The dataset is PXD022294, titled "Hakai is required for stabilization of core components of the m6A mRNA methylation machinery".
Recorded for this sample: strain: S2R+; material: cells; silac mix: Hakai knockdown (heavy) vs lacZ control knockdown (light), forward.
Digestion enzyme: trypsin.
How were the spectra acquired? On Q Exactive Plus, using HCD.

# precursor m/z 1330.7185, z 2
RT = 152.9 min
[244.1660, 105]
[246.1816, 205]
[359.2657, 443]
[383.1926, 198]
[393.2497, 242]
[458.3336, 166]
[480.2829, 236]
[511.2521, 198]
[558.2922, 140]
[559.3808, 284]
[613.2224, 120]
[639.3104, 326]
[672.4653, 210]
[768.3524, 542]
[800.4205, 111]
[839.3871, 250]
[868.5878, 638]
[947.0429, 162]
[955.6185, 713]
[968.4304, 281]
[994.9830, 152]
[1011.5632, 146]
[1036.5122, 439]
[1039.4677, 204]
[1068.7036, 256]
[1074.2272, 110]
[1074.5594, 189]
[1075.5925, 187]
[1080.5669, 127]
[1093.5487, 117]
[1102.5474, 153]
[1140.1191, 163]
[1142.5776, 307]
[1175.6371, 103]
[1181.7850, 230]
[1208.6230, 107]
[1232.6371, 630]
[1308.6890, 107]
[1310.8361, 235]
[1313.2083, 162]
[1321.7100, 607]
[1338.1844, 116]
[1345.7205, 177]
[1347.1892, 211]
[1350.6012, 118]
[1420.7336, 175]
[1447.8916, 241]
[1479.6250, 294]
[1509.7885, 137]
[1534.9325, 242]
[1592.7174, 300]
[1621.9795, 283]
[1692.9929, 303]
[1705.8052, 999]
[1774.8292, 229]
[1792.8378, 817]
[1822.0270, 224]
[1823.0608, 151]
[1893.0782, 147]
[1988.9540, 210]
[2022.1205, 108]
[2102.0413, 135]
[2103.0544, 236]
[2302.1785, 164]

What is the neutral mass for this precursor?
Take the m/z, subtract 1.00728, multiply what remains by 2, and you get 2659.422 Da.

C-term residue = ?
That is lysine (K).

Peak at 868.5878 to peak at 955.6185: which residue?
Difference 87.0307, in line with serine (S) (residue mass 87.0320).

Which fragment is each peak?
246.1816 [y2 +VK], 359.2657 [y3 +L], 458.3336 [y4 +V], 559.3808 [y5 +T], 672.4653 [y6 +L], 868.5878 [y8 +PV], 955.6185 [y9 +S], 1068.7036 [y10 +L], 1181.7850 [y11 +L], 1310.8361 [y12 +E], 1447.8916 [y13 +H], 1534.9325 [y14 +S], 1692.9929 [y16 +AS], 1822.0270 [y17 +E], 1893.0782 [y18 +A], 947.0429 [y18++], 2022.1205 [y19 +E], 1011.5632 [y19++], 1075.5925 [y20++ +Q], 383.1926 [b4], 511.2521 [b5 +Q], 639.3104 [b6 +Q], 768.3524 [b7 +E], 839.3871 [b8 +A], 968.4304 [b9 +E], 1039.4677 [b10 +A], 1350.6012 [b13 +SSH], 1479.6250 [b14 +E], 1592.7174 [b15 +L], 1705.8052 [b16 +L], 1792.8378 [b17 +S], 1988.9540 [b19 +PV], 994.9830 [b19++], 2102.0413 [b20 +L], 2302.1785 [b22 +TV], 1774.8292 [b17-H2O], 1093.5487 [b21-NH3++], 1142.5776 [b22-H2O++], 1321.7100 [precursor-H2O++], 2103.0544 [b20 13C]

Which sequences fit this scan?
[Gln->pyro-Glu]-QSLAQQEAEASSHELLSPVLTVLVK (0.99)